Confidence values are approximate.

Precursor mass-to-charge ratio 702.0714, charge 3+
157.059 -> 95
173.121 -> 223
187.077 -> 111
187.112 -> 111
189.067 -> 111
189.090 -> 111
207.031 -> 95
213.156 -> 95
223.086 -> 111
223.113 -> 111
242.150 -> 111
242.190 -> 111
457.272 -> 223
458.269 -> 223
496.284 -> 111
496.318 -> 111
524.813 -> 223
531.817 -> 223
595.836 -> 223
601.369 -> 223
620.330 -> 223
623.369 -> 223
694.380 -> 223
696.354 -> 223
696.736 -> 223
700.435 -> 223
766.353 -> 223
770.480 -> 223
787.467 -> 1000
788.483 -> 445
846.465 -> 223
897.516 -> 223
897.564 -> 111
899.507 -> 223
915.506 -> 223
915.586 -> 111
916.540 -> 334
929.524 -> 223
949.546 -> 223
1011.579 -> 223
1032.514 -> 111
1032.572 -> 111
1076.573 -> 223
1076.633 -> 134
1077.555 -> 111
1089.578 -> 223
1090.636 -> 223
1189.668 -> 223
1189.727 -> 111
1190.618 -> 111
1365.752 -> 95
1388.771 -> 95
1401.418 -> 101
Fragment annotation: {"y5+": 601.369, "y6+ +V": 700.435, "y7+ +S": 787.467, "y8++ +Q": 458.269, "b2+ +KL": 242.190, "b10+": 1189.668, "y8-H2O+": 897.516, "y9-NH3+": 1011.579, "b12-NH3++": 694.380}
Likeliest peptide: KLTFKETEVIQSVINNLK
How sure: good
Runners-up: none in contention
PTMs: none; Formula: C95H162N24O29; Theoretical neutral mass: 2103.1940 Da; Precursor mass error: -0.8 ppm; Explained intensity: 26%; Bonds covered: 5 of 17; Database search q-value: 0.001; Neutral mass: 2103.192 Da; Order taken from the database: K1-L2, T3-I10, I14-K18

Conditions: Sample details: organism: Schwanniomyces etchellsii; strain: CECT 11406; material: yeast cells. Proteins were proteolysed with trypsin. MS instrument: TripleTOF 6600+.